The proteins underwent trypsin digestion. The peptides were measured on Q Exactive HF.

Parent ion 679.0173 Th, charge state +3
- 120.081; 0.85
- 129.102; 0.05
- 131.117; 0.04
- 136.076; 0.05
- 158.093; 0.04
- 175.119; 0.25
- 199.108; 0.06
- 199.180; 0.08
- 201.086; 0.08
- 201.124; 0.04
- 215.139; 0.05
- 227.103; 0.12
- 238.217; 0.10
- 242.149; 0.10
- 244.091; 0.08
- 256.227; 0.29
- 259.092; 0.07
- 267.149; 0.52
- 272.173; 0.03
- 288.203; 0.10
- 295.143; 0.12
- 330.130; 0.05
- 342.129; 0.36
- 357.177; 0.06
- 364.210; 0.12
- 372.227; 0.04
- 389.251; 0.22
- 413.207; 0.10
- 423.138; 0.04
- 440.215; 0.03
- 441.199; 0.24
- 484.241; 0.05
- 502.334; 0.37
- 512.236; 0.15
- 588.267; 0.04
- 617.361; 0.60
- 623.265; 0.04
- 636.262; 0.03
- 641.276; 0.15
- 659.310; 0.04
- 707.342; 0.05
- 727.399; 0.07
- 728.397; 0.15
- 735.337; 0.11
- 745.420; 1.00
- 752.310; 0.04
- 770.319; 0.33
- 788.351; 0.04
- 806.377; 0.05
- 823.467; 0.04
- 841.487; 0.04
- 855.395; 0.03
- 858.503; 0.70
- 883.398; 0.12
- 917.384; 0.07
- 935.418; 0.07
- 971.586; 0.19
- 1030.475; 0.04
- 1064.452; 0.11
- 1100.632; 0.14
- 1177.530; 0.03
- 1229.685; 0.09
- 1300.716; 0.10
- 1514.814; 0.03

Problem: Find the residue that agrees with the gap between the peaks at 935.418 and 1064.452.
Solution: The difference is 129.034, which corresponds to glutamate (E), residue mass 129.043.

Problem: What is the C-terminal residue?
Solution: The residue is arginine (R).

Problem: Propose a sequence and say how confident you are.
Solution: FFPEDVAEEIIQDITLR (99%)

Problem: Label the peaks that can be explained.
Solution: 120.08 (immonium F); 158.09 (y1-NH3); 175.12 (y1); 199.11 (int. PE-CO); 201.09 (int. AE); 215.14 (int. IT); 227.10 (int. PE); 242.15 (int. IQ); 244.09 (int. QD); 259.09 (int. EE); 267.15 (a2); 288.20 (y2); 295.14 (b2); 330.13 (int. AEE); 342.13 (int. PED); 357.18 (int. IQD); 364.21 (y6-H2O^2+); 372.23 (y3-NH3); 389.25 (y3); 441.20 (int. PEDV); 502.33 (y4); 512.24 (int. PEDVA); 617.36 (y5); 636.26 (b5); 641.28 (int. PEDVAE); 707.34 (a6); 727.40 (y6-H2O); 728.40 (y6-NH3); 735.34 (b6); 745.42 (y6); 788.35 (b7-H2O); 806.38 (b7); 841.49 (y7-NH3); 858.50 (y7); 935.42 (b8); 971.59 (y8); 1064.45 (b9); 1100.63 (y9); 1177.53 (b10); 1229.69 (y10); 1300.72 (y11); 1514.81 (y13)

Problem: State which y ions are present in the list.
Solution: y1, y2, y3, y4, y5, y6, y7, y8, y9, y10, y11 and y13.

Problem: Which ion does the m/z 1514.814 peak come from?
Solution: That's y13 at m/z 1514.814, in other words the last 13 residues (DVAEEIIQDITLR), charge 1+.

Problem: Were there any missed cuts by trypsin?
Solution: No, none.

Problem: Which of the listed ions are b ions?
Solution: b2, b5, b6, b7, b8, b9 and b10.